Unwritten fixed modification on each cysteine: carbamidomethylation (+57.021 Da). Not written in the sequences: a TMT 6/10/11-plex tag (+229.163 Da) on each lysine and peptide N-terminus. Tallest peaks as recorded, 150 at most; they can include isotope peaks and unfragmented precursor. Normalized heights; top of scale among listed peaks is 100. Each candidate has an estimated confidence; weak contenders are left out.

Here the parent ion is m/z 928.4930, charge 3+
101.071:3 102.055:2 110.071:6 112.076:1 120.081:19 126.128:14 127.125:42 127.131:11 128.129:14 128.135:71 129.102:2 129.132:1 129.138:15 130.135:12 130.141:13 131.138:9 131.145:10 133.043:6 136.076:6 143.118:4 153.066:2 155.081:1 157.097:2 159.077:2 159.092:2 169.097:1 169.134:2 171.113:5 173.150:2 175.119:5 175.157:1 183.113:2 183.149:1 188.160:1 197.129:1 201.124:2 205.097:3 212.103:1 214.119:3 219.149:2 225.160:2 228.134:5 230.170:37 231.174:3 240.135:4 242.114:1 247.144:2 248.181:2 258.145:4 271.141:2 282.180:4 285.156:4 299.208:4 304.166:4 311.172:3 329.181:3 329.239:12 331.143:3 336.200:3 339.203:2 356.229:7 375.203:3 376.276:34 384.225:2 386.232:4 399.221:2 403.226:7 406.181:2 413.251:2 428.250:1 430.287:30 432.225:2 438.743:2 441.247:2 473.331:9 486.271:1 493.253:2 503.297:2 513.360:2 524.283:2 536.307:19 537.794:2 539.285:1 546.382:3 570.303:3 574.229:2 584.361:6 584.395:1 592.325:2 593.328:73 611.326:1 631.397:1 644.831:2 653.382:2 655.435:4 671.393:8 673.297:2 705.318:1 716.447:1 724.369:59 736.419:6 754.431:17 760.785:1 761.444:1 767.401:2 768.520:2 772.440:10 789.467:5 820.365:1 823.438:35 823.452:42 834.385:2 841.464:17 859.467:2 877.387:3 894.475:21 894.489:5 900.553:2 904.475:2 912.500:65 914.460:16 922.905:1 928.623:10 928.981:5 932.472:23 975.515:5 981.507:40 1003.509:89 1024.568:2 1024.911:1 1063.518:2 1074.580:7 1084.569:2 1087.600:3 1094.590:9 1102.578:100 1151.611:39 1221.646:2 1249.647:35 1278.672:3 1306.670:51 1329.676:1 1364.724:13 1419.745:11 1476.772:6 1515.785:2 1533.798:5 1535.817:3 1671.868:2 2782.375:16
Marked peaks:
* 376.276 = y1 +K
* 536.307 = y2 +C
* 593.328 = y3 +G
* 724.369 = y4 +M
* 823.438 = y5 +V
* 894.475 = y6 +A
* 981.507 = y7 +S
* 1094.590 = y8 +L
* 1151.611 = y9 +G
* 1364.724 = y12 +GGV
* 329.239 = b1 +V
* 430.287 = b2 +T
* 584.361 = b4 +PG
* 671.393 = b5 +S
* 772.440 = b6 +T
* 932.472 = b7 +C
* 1003.509 = b8 +A
* 1102.578 = b9 +V
* 1249.647 = b10 +F
* 1306.670 = b11 +G
* 1419.745 = b12 +L
* 1476.772 = b13 +G
* 1533.798 = b14 +G
* 539.285 = y8-NH3(2+)
* 653.382 = b5-H2O
* 754.431 = b6-H2O
* 914.460 = b7-H2O
* 1084.569 = b9-H2O
* 1515.785 = b14-H2O
* 1671.868 = b16-H2O
* 904.475 = a7
* 975.515 = a8
* 1074.580 = a9
* 1221.646 = a10
* 1278.672 = a11
* 129.102 = internal GV-CO
* 143.118 = internal AV-CO
* 155.081 = internal PG
* 157.097 = internal GV
* 159.077 = internal SA
* 171.113 = internal AV
* 183.113 = internal LS-H2O
* 201.124 = internal LS
* 205.097 = internal FG
* 214.119 = internal GGV
* 219.149 = internal VF-CO
* 228.134 = internal GLG
* 240.135 = internal GLS-H2O
* 242.114 = internal PGS
* 247.144 = internal VF
* 258.145 = internal GLS
* 271.141 = internal GGVG
* 285.156 = internal GLGG
* 304.166 = internal VFG
* 329.181 = internal GLSA
* 331.143 = internal CAV
* 375.203 = internal AVFG
* 574.229 = internal PGSTCA
* 120.081 = Imm-F
* 133.043 = Imm-C(cam)
* 230.170 = cleaved tag
* 126.128 = reporter
* 127.125 = reporter
* 127.131 = reporter
* 128.129 = reporter
* 128.135 = reporter
* 129.132 = reporter
* 129.138 = reporter
* 130.135 = reporter
* 130.141 = reporter
* 131.138 = reporter
* 131.145 = reporter
* 231.174 = cleaved tag isotope
First choice: VTPGSTCAVFGLGGVGLSAVMGCK
P(correct): 0.99
Modifications: only the fixed ones | Formula: C115[13C]8H205N29[15N]2O35S3 | Calculated monoisotopic mass: 2782.4586 Da | Explained intensity: 77% | Neutral mass: 2782.457 Da

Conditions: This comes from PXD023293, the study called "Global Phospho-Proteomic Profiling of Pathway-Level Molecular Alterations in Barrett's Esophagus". The sample was prepared from Homo sapiens. Experimental condition: material: esophageal biopsy; multiplexed: Barrett's esophagus, paired adjacent normal and non-Barrett's control biopsies. Digestion enzyme: trypsin. Data acquired on Q Exactive HF-X. Processing: isotope clusters collapsed and converted to charge 1; other peaks left as measured.